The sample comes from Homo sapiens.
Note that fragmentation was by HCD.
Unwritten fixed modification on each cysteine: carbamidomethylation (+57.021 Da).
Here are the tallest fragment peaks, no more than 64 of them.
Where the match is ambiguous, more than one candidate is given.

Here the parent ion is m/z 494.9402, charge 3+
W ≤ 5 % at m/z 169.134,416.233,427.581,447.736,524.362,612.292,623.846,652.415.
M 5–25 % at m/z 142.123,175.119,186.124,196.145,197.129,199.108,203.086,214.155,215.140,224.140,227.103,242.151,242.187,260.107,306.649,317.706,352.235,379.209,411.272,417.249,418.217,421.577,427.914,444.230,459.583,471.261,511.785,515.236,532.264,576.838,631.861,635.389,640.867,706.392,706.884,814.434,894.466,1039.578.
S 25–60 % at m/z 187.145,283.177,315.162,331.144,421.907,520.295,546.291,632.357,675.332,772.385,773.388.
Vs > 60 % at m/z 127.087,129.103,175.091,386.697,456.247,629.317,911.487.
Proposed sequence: AMQLKPGKPNGWR - 99%
Calculated mass: 1481.7925 Da | Intensity explained: 57% | Order not fixed by the main ion series: G11-W12
Annotated peaks: [(175.119, "y1"), (418.217, "y3"), (532.264, "y4"), (629.317, "y5"), (315.162, "y5 2+"), (379.209, "y6 2+"), (814.434, "y7"), (911.487, "y8"), (456.247, "y8 2+"), (1039.578, "y9"), (520.295, "y9 2+"), (576.838, "y10 2+"), (640.867, "y11 2+"), (427.581, "y11 3+"), (706.392, "y12 2+"), (471.261, "y12 3+"), (203.086, "b2"), (331.144, "b3"), (444.230, "b4"), (515.236, "y4-NH3"), (612.292, "y5-NH3"), (306.649, "y5-NH3 2+"), (894.466, "y8-NH3"), (447.736, "y8-NH3 2+"), (511.785, "y9-NH3 2+"), (632.357, "y11-NH3 2+"), (175.091, "a2"), (416.233, "a4"), (186.124, "internal-GK"), (214.155, "internal-QL-CO"), (242.151, "internal-QL"), (242.187, "internal-LK"), (260.107, "internal-MQ"), (283.177, "internal-KPG"), (411.272, "internal-KPGK"), (427.914, "y11 3+ 13C")]